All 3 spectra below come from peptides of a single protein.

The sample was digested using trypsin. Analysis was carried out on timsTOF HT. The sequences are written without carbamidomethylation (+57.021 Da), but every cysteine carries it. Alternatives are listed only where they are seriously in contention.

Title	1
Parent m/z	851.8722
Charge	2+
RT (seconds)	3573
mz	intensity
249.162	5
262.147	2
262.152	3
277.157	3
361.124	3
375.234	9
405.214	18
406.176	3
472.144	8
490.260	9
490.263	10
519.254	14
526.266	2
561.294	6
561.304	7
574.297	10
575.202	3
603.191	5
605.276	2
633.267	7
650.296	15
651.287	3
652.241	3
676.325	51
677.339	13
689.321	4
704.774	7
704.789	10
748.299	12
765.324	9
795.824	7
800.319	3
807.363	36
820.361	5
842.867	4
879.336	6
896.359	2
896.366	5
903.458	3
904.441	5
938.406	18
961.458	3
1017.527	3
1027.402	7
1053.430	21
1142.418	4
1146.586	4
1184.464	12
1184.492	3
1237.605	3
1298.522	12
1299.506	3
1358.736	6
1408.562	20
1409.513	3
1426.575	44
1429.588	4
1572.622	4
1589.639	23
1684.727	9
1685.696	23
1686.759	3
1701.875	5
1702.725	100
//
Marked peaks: y2 262.15, y3 375.23, y4 490.26, y5 561.30, y6 676.33, y7 807.36, y8 938.41, y9 1053.43, y10 1184.46, y11 1298.52, y12 1426.58, y13 1589.64, b2 277.16, b3 405.21, b4 519.25, b5 650.30, b6 765.32, b7 896.37, b8 1027.40, b9 1142.42, y12-18 1408.56, y12-18^2 704.79, y13-17 1572.62, b5-17 633.27, b6-17 748.30, b7-17 879.34, a2 249.16, precursor-18^2 842.87, precursor 1702.73
Candidate peptides:
1) LYQNMDMMN(+0.98)ADISR - 99%

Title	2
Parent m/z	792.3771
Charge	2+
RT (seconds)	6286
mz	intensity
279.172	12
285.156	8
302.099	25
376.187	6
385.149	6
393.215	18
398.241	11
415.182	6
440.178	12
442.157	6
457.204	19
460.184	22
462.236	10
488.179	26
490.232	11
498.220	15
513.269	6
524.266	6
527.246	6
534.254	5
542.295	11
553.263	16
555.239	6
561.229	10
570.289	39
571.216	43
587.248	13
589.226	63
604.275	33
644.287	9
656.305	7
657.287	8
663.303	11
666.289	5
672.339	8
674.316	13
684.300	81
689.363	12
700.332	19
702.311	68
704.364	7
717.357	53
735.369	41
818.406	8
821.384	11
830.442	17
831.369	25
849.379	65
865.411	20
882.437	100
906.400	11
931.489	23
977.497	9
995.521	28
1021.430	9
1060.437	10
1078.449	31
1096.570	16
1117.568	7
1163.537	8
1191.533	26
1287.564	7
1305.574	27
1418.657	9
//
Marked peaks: y2 279.17, y3 393.22, y7 735.37, y8 882.44, y9 995.52, y10 1096.57, b3 302.10, b4 488.18, b5 589.23, b6 702.31, b7 849.38, b8 906.40, b9 1021.43, b10 1078.45, b11 1191.53, b12 1305.57, b13 1418.66, y3-17 376.19, y7-18 717.36, y8-17 865.41, b5-18 571.22, b6-18 684.30, b7-18 831.37, b10-18 1060.44, b12-18 1287.56, a4 460.18, a5 561.23, a6 674.32, a7 821.38, a11 1163.54, internal GIN 285.16, internal GINL 398.24
Candidate peptides:
1) DADWTLFGDGINLF - 99%

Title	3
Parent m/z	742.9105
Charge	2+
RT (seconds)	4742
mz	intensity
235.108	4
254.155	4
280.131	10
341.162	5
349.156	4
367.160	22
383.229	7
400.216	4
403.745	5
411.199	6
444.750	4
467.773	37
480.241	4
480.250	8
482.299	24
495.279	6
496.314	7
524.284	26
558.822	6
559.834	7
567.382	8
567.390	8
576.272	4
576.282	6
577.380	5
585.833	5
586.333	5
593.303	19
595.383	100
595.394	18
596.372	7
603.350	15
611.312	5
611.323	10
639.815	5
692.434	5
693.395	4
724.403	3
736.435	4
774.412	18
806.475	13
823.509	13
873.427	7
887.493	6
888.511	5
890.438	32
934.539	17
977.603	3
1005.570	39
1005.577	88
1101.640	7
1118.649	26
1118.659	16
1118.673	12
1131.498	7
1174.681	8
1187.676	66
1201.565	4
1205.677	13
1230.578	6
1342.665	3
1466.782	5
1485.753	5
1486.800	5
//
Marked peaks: y2 280.13, y3 367.16, y4 480.24, y8 890.44, b5 496.31, b6 595.38, b7 692.43, b8 806.48, b9 934.54, b10 1005.57, b11 1118.66, b12 1205.68, y3-18 349.16, y8-17 873.43, b6-18 577.38, b11-17 1101.64, b12-18 1187.68, a6 567.39, internal SF 235.11, internal PLTA 383.23, internal QAIS 400.22, internal PNQA 411.20, internal PLTAV 482.30, internal PNQAI 524.28, internal PNQAIS 611.31
Candidate peptides:
1) IPLTAVPNQAISFN - 95%

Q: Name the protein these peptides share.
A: Cyanophage baseplate Pam3 plug gp18 domain-containing protein (A0A6M4B9Y7, Pseudomonas phage).

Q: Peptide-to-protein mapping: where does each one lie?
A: IPLTAVPNQAISFN (4-17), LYQNMDMMNADISR (27-40), DADWTLFGDGINLF (76-89).

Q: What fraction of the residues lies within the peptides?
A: The covered part amounts to 42 of 107 residues (39%).